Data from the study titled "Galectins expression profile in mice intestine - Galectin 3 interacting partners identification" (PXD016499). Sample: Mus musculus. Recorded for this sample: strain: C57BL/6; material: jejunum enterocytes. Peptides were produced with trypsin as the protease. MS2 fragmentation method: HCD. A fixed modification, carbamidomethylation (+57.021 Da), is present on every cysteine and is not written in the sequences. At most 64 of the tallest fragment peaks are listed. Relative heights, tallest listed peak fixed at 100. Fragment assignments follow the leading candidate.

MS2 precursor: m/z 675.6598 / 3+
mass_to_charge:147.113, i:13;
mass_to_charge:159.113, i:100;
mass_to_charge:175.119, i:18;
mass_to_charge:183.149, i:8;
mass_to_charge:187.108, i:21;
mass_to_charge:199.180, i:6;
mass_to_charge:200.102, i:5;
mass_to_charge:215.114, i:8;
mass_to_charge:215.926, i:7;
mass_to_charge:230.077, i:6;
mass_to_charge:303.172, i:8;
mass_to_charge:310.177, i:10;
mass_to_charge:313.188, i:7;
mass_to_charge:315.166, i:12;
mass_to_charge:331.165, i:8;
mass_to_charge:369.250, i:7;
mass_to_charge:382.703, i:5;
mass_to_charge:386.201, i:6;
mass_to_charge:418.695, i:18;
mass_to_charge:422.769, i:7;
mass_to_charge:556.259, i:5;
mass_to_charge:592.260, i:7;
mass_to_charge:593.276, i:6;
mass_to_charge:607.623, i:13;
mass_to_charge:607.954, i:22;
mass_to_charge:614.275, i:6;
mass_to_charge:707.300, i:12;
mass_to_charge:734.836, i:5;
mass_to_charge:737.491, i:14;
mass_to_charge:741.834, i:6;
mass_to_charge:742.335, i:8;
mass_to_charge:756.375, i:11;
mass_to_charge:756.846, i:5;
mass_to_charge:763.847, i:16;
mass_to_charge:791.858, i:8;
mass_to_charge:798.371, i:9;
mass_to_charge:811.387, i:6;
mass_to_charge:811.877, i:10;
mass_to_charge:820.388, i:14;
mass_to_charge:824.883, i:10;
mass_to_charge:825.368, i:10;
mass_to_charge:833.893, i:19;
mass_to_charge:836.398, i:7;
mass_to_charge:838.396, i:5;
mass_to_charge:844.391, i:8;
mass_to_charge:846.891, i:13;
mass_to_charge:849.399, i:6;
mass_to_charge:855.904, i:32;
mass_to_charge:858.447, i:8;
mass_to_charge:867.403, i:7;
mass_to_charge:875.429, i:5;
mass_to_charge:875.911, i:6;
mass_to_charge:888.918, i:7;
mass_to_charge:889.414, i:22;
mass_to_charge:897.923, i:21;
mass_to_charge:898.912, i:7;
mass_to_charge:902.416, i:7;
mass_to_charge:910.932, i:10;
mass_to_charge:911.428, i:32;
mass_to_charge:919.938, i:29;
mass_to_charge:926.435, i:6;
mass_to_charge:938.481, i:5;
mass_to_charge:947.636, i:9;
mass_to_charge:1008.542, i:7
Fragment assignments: 147.113 = y1; 310.177 = y2; 707.300 = y12^2+; 763.847 = y13^2+; 820.388 = y14^2+; 855.904 = y15^2+; 919.938 = y16^2+; 187.108 = b2; 315.166 = b3; 386.201 = b4; 811.387 = y14-H2O^2+; 811.877 = y14-NH3^2+; 846.891 = y15-H2O^2+; 910.932 = y16-H2O^2+; 911.428 = y16-NH3^2+; 159.113 = a2; 200.102 = internal QA; 313.188 = internal QAL; 369.250 = internal ALIA
Sequence: SVQALIADFQGTPTFTYK and a calcium ion in place of two protons (+37.947 Da), position not fixed by the fragments
Confidence in the match: low
Lower-ranked matches: nothing close